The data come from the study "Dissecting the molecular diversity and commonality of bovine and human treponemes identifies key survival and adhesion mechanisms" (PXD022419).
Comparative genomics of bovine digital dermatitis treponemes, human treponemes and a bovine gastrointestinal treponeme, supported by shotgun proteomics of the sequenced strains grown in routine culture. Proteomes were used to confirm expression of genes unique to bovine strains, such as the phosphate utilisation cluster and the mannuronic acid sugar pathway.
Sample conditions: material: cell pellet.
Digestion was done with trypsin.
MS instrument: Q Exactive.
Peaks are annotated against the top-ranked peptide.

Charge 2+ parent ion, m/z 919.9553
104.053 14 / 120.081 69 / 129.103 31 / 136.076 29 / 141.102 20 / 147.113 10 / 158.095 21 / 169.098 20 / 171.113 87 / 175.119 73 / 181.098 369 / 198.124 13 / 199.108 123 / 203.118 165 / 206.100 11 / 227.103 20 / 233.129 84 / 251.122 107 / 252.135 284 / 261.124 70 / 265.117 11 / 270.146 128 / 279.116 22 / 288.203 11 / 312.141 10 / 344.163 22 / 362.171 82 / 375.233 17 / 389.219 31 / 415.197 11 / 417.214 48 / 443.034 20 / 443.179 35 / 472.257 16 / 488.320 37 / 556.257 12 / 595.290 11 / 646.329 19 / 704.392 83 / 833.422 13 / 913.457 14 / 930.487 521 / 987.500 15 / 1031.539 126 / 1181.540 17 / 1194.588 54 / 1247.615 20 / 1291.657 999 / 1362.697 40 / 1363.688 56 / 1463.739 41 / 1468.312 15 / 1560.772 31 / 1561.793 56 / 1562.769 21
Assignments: immonium M 104.053, immonium F 120.081, immonium Y 136.076, AP-CO internal 141.102, y1-NH3 158.095, AP internal 169.098, PT-CO internal 171.113, y1 175.119, PT-H2O internal 181.098, PT internal 199.108, PE internal 227.103, PY-CO internal 233.129, a2 251.122, PTA-H2O internal 252.135, PY internal 261.124, YT internal 265.117, PTA internal 270.146, b2 279.116, y2 288.203, PYT-H2O internal 344.163, PYT internal 362.171, y3 375.233, PESE internal 443.179, y4 488.320, PESEI internal 556.257, y11²⁺ 646.329, y6 704.392, y7 833.422, y8-NH3 913.457, y8 930.487, y9 1031.539, y10 1194.588, y11 1291.657, y12 1362.697, y12 isotope 1363.688, y13 1463.739, y14 1560.772
Call: FMPTAPYTPESEISLR
Assignment confidence: 0.99
Next best: none in contention
PTMs: none
Formula: C83H127N19O26S
Precursor mass error: +2.2 ppm
Intensity explained: 88%
Observed mass: 1837.896 Da
Stretches of unproven order: F1-M2, S11-E12